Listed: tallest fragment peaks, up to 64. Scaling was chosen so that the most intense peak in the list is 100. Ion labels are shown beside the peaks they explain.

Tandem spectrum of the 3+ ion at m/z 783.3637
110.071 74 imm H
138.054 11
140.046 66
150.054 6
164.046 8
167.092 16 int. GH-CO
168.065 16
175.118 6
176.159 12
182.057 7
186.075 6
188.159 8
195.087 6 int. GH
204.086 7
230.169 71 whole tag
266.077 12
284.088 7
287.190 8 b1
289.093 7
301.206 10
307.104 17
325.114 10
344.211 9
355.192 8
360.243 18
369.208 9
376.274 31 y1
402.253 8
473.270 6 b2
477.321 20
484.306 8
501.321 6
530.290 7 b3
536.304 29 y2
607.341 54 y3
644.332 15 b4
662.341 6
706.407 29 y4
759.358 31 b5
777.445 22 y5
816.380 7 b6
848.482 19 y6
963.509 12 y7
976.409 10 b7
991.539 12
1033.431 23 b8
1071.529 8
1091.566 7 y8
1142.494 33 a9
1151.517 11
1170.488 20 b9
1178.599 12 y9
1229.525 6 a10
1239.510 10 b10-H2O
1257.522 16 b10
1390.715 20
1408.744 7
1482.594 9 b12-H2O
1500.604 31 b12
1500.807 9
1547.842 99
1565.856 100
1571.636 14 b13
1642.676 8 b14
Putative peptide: [TMT6plex]-GWGNN[Deamidated]GC[Carbamidomethyl]GHSQDAAVAC[Carbamidomethyl]K[TMT6plex] [90%]
Modifications: a TMT 6/10/11-plex tag on the N-terminus, deamidation on N5, carbamidomethylation on C7, carbamidomethylation on C17 and a TMT 6/10/11-plex tag on K18
Molecular formula: C91[13C]8H152N28[15N]2O32S2
Monoisotopic mass: 2347.0839 Da
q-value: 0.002
Organism: Nematostella vectensis
Measured neutral mass: 2347.069 Da

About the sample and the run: organism=Nematostella vectensis. For digestion, trypsin was used. Acquisition instrument: Q Exactive.